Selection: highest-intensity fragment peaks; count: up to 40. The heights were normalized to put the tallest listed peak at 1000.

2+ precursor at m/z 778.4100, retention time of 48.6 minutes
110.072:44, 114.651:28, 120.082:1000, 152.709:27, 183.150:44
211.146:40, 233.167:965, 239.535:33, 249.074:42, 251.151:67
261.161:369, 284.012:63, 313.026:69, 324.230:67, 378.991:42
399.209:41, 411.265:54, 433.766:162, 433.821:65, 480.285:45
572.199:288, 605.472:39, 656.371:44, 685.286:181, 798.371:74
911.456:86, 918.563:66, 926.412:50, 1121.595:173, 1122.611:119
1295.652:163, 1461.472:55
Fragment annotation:
249.074: y_2
572.199: y_5
685.286: y_6
798.371: y_7
911.456: y_8
1121.595: y_10
1295.652: y_12
261.161: b_2
233.167: a_2
183.150: PL-CO internal
211.146: PL internal
251.151: LH internal
324.230: PLL internal
411.265: SPLL internal
110.072: Imm-H
120.082: Imm-F
Leading candidate: FLSSPLLILHGEDD, probability 0.99
Formula: C71H110N16O23 | Theoretical neutral mass: 1554.7930 Da | Precursor mass error: +8.0 ppm | Bond coverage: 7 of 13 | Protein match: Protein ABHD12B (ABHD12B, Q7Z5M8) | Species: Homo sapiens | Order taken from the database: F1-L2, P5-L6, H10-E12

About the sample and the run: Organism: Homo sapiens. These are HCD spectra.